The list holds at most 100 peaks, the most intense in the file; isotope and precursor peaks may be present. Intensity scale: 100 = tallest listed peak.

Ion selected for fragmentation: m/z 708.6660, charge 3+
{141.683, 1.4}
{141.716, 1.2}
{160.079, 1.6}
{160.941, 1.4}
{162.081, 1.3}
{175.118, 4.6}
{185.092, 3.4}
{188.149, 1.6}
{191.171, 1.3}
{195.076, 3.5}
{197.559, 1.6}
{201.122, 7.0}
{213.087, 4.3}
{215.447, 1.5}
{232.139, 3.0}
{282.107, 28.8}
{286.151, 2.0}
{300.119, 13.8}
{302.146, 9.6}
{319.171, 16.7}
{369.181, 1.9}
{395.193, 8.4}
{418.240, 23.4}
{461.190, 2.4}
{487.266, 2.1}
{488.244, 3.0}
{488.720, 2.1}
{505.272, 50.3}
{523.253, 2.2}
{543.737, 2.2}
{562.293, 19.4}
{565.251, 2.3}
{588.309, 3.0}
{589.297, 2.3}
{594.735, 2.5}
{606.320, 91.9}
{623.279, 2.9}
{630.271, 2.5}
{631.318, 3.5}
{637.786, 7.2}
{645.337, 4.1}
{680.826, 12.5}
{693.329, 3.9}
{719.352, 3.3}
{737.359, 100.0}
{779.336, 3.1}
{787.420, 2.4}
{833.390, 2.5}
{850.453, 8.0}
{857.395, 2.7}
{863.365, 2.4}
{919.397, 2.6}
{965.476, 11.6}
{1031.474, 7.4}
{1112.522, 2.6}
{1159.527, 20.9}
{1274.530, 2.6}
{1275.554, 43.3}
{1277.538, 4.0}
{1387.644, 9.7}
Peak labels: y1 (175.118), y2 (232.139), y3 (319.171), y4 (418.240), y5 (505.272), y6 (606.320), y7 (737.359), y7^2+ (369.181), y8 (850.453), y9 (965.476), b2 (213.087), b3 (300.119), b9 (1031.474), b10 (1159.527), b11 (1274.530), b12 (1387.644), y3-NH3 (302.146), y5-H2O (487.266), y5-NH3 (488.244), y6-H2O (588.309), y6-NH3 (589.297), y7-H2O (719.352), b2-H2O (195.076), b3-H2O (282.107), b4-H2O (395.193), a2 (185.092), internal-SL (201.122)
Suggested sequence: DPSLPLLELQDIMTSVSGR, carrying an iron(III) ion in place of three protons (+52.911 Da) at an undetermined site (prob. 0.90)
Source protein: Acetyl-CoA carboxylase 1 (ACACA, Q13085); Measured neutral mass: 2122.976 Da

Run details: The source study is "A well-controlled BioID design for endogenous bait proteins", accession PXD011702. Origin (species): Homo sapiens. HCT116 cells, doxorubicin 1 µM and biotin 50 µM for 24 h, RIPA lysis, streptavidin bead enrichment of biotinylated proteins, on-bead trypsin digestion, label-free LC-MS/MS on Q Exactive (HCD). Experimental condition: strain: HCT116; material: cells; treatment: doxorubicin and biotin; dose: doxorubicin 1 µM; biotin 50 µM; time: 24 h; medium: McCoy's 5A with dialyzed FBS; extract: streptavidin enrichment of biotinylated proteins. The sample was digested using trypsin. Source instrument: Q Exactive. The peak lists were processed by MaxQuant, which moves fragments of known charge to their 1+ m/z.